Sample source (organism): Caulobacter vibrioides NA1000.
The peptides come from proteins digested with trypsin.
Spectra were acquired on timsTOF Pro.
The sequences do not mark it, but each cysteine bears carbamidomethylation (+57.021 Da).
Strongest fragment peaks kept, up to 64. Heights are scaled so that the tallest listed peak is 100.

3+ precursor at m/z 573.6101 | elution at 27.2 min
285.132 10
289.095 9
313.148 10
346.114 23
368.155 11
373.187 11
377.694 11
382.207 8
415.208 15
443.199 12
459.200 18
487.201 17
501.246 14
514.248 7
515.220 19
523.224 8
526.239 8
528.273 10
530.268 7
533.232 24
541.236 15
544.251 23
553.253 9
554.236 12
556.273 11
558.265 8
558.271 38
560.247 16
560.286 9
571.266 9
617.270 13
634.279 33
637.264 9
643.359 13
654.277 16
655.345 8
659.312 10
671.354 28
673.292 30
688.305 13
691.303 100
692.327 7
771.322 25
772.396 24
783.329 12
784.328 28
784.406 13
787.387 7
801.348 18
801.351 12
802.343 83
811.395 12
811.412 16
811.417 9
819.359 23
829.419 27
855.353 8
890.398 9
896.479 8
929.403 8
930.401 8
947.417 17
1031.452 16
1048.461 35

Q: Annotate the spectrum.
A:
533.23,y4
634.28,y5
691.30,y6
819.36,y7
890.40,y8
947.42,y9
1048.46,y10
373.19,b3
501.25,b4
558.27,b5
671.35,b6
772.40,b7
829.42,b8
368.16,y3-H2O
515.22,y4-H2O
673.29,y6-H2O
801.35,y7-H2O
802.34,y7-NH3
929.40,y9-H2O
930.40,y9-NH3
541.24,b5-NH3
811.41,b8-H2O
643.36,a6
285.13,int. FH
289.10,int. CQ
346.11,int. CQG
443.20,int. GTFH
459.20,int. ICQG

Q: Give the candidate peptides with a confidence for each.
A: VICQGITGAQGTFHTE
Probability: 0.99

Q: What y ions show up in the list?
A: y4, y5, y6, y7, y8, y9 and y10.

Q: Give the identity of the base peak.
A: The m/z 691.303 peak is y6, meaning the last 6 residues (GTFHTE), charge 1+.

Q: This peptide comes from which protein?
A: Succinate--CoA ligase [ADP-forming] subunit alpha (sucD, A0A0H3C3C4), residues 11 to 26.